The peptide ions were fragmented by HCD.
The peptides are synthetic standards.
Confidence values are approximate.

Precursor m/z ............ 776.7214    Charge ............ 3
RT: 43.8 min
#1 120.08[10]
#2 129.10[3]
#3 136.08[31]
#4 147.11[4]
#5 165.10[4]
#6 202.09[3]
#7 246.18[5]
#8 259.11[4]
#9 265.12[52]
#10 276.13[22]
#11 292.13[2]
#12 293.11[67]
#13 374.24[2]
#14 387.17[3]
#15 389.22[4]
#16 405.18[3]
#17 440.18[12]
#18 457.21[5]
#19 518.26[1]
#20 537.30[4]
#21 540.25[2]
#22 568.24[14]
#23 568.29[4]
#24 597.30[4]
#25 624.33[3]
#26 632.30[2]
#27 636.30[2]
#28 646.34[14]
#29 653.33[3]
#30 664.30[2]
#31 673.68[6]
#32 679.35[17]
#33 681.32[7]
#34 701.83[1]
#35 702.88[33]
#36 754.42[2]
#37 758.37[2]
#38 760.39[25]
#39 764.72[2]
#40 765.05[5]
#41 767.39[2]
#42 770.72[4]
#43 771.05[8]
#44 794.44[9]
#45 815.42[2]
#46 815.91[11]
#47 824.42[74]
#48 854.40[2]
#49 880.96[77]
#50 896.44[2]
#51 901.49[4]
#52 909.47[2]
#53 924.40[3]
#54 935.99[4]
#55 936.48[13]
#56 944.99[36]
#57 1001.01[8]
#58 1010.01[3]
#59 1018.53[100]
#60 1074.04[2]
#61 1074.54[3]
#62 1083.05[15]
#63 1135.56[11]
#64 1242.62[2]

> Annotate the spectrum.
immonium F at 120.08, y1-H2O at 129.10, immonium Y at 136.08, y1 at 147.11, y2 at 246.18, a2 at 265.12, internal FQ at 276.13, internal YQ at 292.13, b2 at 293.11, y3 at 374.24, internal EFQ-H2O at 387.17, internal FQI at 389.22, internal EFQ at 405.18, b3 at 440.18, internal EFQI at 518.26, y4 at 537.30, a4 at 540.25, b4 at 568.24, y10 2+ at 568.29, b9 2+ at 597.30, y11 2+ at 646.34, a5 at 653.33, b5-NH3 at 664.30, y17 3+ at 679.35, b5 at 681.32, b11-NH3 2+ at 701.83, y12 2+ at 702.88, y13 2+ at 760.39, parent-H2O 3+ at 770.72, parent-NH3 3+ at 771.05, y7 at 794.44, y14-H2O 2+ at 815.42, y14-NH3 2+ at 815.91, y14 2+ at 824.42, y15 2+ at 880.96, b15 2+ at 896.44, y8 at 909.47, b7 at 924.40, y16-H2O 2+ at 935.99, y16-NH3 2+ at 936.48, y16 2+ at 944.99, y17-NH3 2+ at 1010.01, y17 2+ at 1018.53, y18-H2O 2+ at 1074.04, y18-NH3 2+ at 1074.54, y18 2+ at 1083.05, y10 at 1135.56

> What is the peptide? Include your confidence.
{"YEFQIQDLRPEDSGIYQVK": 0.99}